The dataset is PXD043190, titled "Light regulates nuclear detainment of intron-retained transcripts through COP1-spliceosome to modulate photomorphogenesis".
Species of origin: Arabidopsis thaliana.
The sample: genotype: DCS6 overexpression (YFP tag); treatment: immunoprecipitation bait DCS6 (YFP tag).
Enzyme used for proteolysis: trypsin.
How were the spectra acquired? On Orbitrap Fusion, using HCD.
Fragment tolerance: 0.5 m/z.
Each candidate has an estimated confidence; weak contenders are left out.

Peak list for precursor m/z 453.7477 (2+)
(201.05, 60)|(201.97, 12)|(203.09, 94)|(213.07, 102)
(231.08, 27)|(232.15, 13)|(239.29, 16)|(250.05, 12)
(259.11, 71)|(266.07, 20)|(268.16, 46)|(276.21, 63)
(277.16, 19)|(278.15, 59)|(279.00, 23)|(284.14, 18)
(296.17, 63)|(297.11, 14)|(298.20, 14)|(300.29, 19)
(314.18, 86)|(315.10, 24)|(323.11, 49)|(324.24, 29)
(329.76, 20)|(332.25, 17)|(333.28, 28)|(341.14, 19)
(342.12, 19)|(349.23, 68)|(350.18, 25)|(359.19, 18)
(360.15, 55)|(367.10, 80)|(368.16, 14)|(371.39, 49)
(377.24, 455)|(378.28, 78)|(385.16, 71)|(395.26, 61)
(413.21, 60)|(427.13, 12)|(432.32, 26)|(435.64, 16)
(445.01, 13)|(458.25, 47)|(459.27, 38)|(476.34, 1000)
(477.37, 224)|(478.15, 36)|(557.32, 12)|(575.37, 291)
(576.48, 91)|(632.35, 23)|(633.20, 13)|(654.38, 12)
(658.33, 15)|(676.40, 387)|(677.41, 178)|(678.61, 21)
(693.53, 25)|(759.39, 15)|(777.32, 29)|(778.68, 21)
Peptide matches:
1) ETTVVTTR: secure
Modified residues: none | Calculated monoisotopic mass: 905.4818 Da | Share of listed intensity explained: 69% | Cleavages seen: 5 of 7 | Observed mass: 905.481 Da | Residues whose order the peaks leave open: E1-T2, T7-R8
Explained peaks: 476.34: y_4; 377.24: y_3; 676.40: y_6; 575.37: y_5; 477.37: y_4 isotope; 677.41: y_6 isotope; 213.07: b_2-H2O; 203.09: a_2; 576.48: y_5 isotope; 314.18: b_3-H2O; 378.28: y_3 isotope; 276.21: y_2; 413.21: b_4-H2O; 458.25: y_4-H2O; 231.08: b_2